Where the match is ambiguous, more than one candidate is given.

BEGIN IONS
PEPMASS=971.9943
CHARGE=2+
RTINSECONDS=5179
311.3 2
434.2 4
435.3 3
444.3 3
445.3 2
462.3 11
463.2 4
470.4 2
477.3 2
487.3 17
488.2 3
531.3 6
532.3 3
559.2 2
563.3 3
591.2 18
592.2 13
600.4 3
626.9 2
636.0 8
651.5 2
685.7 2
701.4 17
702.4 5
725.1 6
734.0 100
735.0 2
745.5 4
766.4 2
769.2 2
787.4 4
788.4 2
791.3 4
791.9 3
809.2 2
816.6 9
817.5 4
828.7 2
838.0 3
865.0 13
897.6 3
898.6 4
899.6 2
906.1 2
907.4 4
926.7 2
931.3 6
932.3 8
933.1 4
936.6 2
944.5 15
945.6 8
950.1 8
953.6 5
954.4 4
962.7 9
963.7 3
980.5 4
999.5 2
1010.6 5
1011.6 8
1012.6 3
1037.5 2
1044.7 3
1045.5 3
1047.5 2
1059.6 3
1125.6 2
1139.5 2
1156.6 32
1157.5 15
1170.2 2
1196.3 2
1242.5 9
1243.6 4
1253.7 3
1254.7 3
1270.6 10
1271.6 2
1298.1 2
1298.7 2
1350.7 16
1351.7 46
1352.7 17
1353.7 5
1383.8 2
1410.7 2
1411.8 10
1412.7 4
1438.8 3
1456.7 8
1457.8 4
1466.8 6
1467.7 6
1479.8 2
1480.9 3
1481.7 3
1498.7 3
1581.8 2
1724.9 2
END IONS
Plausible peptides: {"TLFDPVNPDKDTLPSQR": "99%"}
Elemental formula: C85H135N23O29; Explained intensity: 57%; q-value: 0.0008
Assigned peaks: 487.3 is y4, 600.4 is y5, 701.4 is y6, 816.6 is y7, 944.5 is y8, 1059.6 is y9, 1156.6 is y10, 1270.6 is y11, 636.0 is y11 2+, 1466.8 is y13, 734.0 is y13 2+, 1581.8 is y14, 865.0 is y15 2+, 477.3 is b4, 787.4 is b7, 999.5 is b9, 1242.5 is b11, 1456.7 is b13, 1139.5 is y10-NH3, 1351.7 is y12-H2O, 1438.8 is b13-H2O, 962.7 is parent-H2O 2+, 488.2 is y4 isotope, 702.4 is y6 isotope, 788.4 is b7 isotope, 817.5 is y7 isotope, 945.6 is y8 isotope, 1157.5 is y10 isotope, 1243.6 is b11 isotope, 1271.6 is y11 isotope, 1457.8 is b13 isotope, 1467.7 is y13 isotope

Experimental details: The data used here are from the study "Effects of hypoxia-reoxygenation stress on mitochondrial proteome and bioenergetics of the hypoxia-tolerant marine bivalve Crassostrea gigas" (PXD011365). Sample from Magallana gigas. Experimental condition: material: gill mitochondria; extract: phosphoprotein-enriched mitochondrial proteins. The proteins underwent trypsin digestion. Fragmentation mode: CID. MS2 resolution: low (0.5 m/z tolerance).